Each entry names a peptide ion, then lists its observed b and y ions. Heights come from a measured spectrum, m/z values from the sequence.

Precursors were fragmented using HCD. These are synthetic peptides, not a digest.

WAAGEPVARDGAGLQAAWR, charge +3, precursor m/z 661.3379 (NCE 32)
175.119	6	y1
258.124	16	b2
329.161	4	b3
361.198	1	y2
401.222	1	y7++
432.235	2	y3
503.272	3	y4
515.225	2	b5
600.815	2	y11++
631.331	4	y5
636.334	3	y12++
685.868	2	y13++
734.394	84	y14++
740.371	1	b15++
744.415	1	y6
782.383	1	b8
798.916	58	y15++
811.408	1	b17++
827.426	39	y16++
862.945	100	y17++
872.474	1	y8
898.464	58	y18++
929.495	8	y9
938.484	1	b9
1044.522	3	y10
1550.771	1	b16
1621.808	1	b17

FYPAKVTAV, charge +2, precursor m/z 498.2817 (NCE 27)
118.086	6	y1
189.123	2	y2
311.139	19	b2
343.216	83	y7++
404.224	5	b7++
424.747	9	y8++
517.334	4	y5
588.372	4	y6
685.424	100	y7
807.440	4	b7
848.488	2	y8
878.477	3	b8

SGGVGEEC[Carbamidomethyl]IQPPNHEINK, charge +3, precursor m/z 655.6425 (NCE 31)
145.061	11	b2
147.113	13	y1
202.082	44	b3
261.156	8	y2
301.151	14	b4
474.749	28	y8++
503.282	5	y4
640.341	8	y5
675.335	8	y11++
739.856	12	y12++
804.378	9	y13++
832.888	35	y14++
851.437	11	y7
948.490	100	y8
1076.548	6	y9

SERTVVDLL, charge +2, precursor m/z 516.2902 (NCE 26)
132.102	27	y1
217.082	1	b2
245.186	14	y2
287.153	1	b5++
336.687	2	b6++
360.213	2	y3
373.183	1	b3
394.201	21	b7++
450.743	9	b8++
459.281	1	y4
474.231	1	b4
573.299	12	b5
672.367	25	b6
787.394	100	b7
815.499	1	y7
900.479	58	b8

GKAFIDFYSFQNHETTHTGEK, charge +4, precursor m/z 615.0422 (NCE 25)
147.113	5	y1
186.124	25	b2
257.161	4	b3
316.674	4	b6++
333.177	1	y3
387.193	1	y7++
390.208	4	b7++
404.229	8	b4
434.225	4	y4
476.888	7	y12+++
505.899	11	y13+++
515.256	4	b9++
517.313	5	b5
519.249	2	b13+++
520.244	3	y9++
560.253	13	y14+++
562.263	2	b14+++
571.283	4	y5
577.265	6	y10++
632.340	23	b6
641.295	10	y11++
685.313	4	y17+++
714.829	28	y12++
758.015	3	y19+++
758.345	100	y13++
773.379	3	y7
779.409	35	b7
839.876	35	y14++
913.411	8	y15++
942.472	4	b8
970.924	12	y16++
1027.466	6	y17++
1029.504	3	b9

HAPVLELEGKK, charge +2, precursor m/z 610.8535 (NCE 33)
147.113	9	y1
209.103	100	b2
275.208	1	y2
332.229	4	y3
405.224	1	b4
461.272	3	y4
506.806	4	y9++
518.309	1	b5
542.324	2	y10++
574.356	5	y5
647.351	3	b6
703.398	3	y6
760.435	2	b7
816.483	4	y7
889.478	3	b8
915.551	2	y8
946.499	2	b9
1012.604	76	y9
1074.594	1	b10
1083.641	7	y10

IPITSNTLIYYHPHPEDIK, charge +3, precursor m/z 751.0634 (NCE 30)
147.113	46	y1
211.144	100	b2
260.197	79	y2
324.228	13	b3
375.224	7	y3
418.219	9	y7++
425.276	12	b4
601.319	47	y5
626.351	6	b6
649.812	8	y10++
727.398	13	b7
738.378	10	y6
813.420	12	y13++
835.431	68	y7
840.483	9	b8
870.441	19	y14++
913.957	17	y15++
953.567	6	b9
964.481	66	y16++
972.490	19	y8
996.497	17	b17++
1021.023	31	y17++
1069.549	13	y18++
1135.553	13	y9
1298.616	20	y10
1411.700	12	y11

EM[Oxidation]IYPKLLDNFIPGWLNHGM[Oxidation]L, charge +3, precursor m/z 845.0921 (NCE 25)
277.085	5	b2
390.169	5	b3
473.218	1	y4
520.753	60	y9++
553.233	8	b4
577.295	6	y10++
587.261	3	y5
617.313	7	b10++
690.847	24	b11++
700.345	2	y6
747.389	5	b12++
886.424	1	y7
943.445	3	y8
991.022	3	y17++
1004.549	1	b8
1040.498	100	y9
1072.553	2	y18++
1119.575	2	b9
1129.096	1	y19++
1153.582	4	y10
1233.618	4	b10
1380.687	7	b11
1493.771	7	b12

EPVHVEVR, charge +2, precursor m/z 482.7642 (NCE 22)
175.119	18	y1
227.103	7	b2
274.187	89	y2
320.182	100	y5++
326.171	6	b3
369.716	51	y6++
403.230	55	y3
418.243	68	y7++
463.230	9	b4
502.298	71	y4
562.298	6	b5
639.357	62	y5
691.341	17	b6
738.426	25	y6
790.409	3	b7